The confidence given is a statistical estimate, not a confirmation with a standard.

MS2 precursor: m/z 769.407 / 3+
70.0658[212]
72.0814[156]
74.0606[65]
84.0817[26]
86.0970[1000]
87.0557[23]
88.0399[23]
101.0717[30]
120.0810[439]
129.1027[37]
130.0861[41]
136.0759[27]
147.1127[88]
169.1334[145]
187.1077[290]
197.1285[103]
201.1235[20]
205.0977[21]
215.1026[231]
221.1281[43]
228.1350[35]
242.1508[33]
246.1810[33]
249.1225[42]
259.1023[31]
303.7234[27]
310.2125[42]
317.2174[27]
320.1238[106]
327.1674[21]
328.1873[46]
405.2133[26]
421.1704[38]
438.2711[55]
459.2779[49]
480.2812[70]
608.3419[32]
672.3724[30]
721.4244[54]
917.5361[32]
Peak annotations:
y1: 147.1127
y1^2+: 74.0606
y2: 246.1810
y3: 317.2174
y4: 480.2812
y5: 608.3419
y6: 721.4244
y8: 917.5361
y8^2+: 459.2779
b2: 215.1026
b3: 328.1873
y1-H2O: 129.1027
y1-NH3: 130.0861
a1: 88.0399
a2: 187.1077
internal-PV-CO: 169.1334
internal-PV: 197.1285
internal-FG: 205.0977
internal-TF-CO: 221.1281
internal-IN: 228.1350
internal-LQ: 242.1508
internal-TF: 249.1225
internal-LPV: 310.2125
internal-FGD: 320.1238
internal-LQY: 405.2133
internal-TFGD: 421.1704
internal-PVLQ: 438.2711
internal-PVLQYA: 672.3724
imm(P): 70.0658
imm(V): 72.0814
imm(K-NH3): 84.0817
imm(L/I): 86.0970
imm(N): 87.0557
imm(Q): 101.0717
imm(F): 120.0810
imm(Y): 136.0759
Likeliest peptide: DVINGNTAATFGDLPVLQYAVK (prob. 90%)
Modified residues: none; Formula: C104H164N26O33; Bond coverage: 9 of 21; Species: Fructobacillus tropaeoli; Neutral mass: 2305.199 Da; Order not fixed by the main ion series: D1-V2, N4-L14, P15-V16

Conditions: The sample material stems from Fructobacillus tropaeoli. Sample conditions: strain: CRL 2034; material: cell-free extract; medium: MRSf; time: 24 h growth; extract: size-exclusion chromatography selenium peak fraction, trypsin digest. Proteolysis: trypsin. Recorded with HCD fragmentation (instrument: Q Exactive HF).